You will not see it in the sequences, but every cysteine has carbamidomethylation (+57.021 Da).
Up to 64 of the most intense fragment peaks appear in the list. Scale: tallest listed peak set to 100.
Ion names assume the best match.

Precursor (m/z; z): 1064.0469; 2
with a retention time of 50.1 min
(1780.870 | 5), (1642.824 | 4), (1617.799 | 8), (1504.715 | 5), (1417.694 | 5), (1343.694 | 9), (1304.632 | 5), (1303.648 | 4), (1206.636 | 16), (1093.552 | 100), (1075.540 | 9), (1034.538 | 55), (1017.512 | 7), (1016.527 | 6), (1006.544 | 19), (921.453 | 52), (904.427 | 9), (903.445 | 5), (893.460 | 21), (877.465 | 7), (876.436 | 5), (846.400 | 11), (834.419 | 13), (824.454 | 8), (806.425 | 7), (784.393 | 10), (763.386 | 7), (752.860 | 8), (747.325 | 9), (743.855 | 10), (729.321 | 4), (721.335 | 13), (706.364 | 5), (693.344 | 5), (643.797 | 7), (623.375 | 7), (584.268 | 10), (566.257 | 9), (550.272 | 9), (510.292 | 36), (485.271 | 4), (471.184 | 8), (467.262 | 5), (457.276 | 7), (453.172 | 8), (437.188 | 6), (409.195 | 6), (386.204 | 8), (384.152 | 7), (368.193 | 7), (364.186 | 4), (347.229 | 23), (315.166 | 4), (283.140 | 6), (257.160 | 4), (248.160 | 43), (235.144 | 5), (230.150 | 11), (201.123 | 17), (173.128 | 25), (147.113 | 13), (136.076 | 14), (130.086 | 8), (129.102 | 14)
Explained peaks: 1093.552 [y10], 1034.538 [b11], 921.453 [b10], 248.160 [y2], 510.292 [y4], 173.128 [a2], 347.229 [y3], 893.460 [a10], 1006.544 [a11], 201.123 [b2], 1206.636 [y11], 136.076 [Y immonium], 129.102 [y1-H2O], 147.113 [y1], 230.150 [y2-H2O], 784.393 [b9], 743.855 [b16-H2O^2], 584.268 [internal-PGDNSI], 904.427 [b10-NH3], 1075.540 [y10-H2O], 1343.694 [y12], 471.184 [internal-PGDNS], 824.454 [y7], 130.086 [y1-NH3], 752.860 [b16^2], 1617.799 [b17], 386.204 [b5], 368.193 [b5-H2O], 384.152 [internal-PGDN], 457.276 [a6], 623.375 [y5], 1017.512 [b11-NH3], 1016.527 [b11-H2O], 437.188 [internal-GNQH], 1504.715 [b16], 1417.694 [b15], 903.445 [b10-H2O], 467.262 [b6-H2O], 1780.870 [b18], 485.271 [b6], 364.186 [internal-SIY], 1642.824 [y15], 1303.648 [b14], 315.166 [internal-NSI]
Best hit: SIAGGVGNQHIPGDNSIYVTK
ID confidence: 99%
Alternatives: nothing close
Monoisotopic mass: 2126.0756 Da
Bonds covered: 13 of 20
Order taken from the database: S1-I2, A3-G5, G7-Q9, P12-D14

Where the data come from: In terms of species, the sample is from Homo sapiens. Sample conditions: clinical group: histologically normal; time: adult; material: frontal cortex; extract: basic reversed-phase peptide fractionation; method: basic reversed-phase fractionation, LTQ Orbitrap Elite; fraction: 06. Fragmentation method: HCD.